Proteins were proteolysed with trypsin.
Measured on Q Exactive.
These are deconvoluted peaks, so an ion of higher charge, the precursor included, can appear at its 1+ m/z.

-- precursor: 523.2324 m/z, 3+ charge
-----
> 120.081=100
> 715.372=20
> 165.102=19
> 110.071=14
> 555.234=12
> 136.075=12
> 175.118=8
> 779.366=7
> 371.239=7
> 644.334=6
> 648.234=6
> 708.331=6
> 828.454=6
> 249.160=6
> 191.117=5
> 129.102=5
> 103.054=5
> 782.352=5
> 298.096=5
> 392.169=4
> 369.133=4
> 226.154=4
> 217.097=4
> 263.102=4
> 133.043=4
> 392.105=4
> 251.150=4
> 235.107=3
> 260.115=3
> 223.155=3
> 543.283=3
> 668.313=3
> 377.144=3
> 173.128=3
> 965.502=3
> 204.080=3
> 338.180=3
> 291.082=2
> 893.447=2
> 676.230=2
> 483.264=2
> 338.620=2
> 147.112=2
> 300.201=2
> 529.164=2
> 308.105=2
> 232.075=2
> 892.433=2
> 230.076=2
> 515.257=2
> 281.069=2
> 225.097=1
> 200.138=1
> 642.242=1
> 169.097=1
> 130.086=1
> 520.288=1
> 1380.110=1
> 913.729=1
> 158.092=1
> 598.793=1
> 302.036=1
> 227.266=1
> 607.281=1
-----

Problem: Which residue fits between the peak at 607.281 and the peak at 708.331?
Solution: The interval measures 101.050 and matches threonine (T), residue mass 101.048.

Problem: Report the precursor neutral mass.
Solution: Subtract 1.00728 from the m/z and multiply the result by 3: 1566.675 Da.

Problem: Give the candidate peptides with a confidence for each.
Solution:
1) FC(+57.02)AC(+57.02)HLATGDM(+15.99)LR - 99%

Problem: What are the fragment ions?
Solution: 175.118: y1, 607.281: y5, 708.331: y6, 779.366: y7, 515.257: y9++, 308.105: b2, 676.230: b5, 338.620: b5++, 158.092: y1-NH3, 371.239: y3-CH4SO, 543.283: y5-CH4SO, 644.334: y6-CH4SO, 715.372: y7-CH4SO, 828.454: y8-CH4SO, 648.234: a5, 204.080: internal C(+57.02)A-CO, 223.155: internal HL-CO, 232.075: internal C(+57.02)A, 251.150: internal HL, 298.096: internal C(+57.02)H, 369.133: internal AC(+57.02)H, 392.105: internal C(+57.02)AC(+57.02), 529.164: internal C(+57.02)AC(+57.02)H, 110.071: H immonium, 120.081: F immonium, 133.043: C(cam) immonium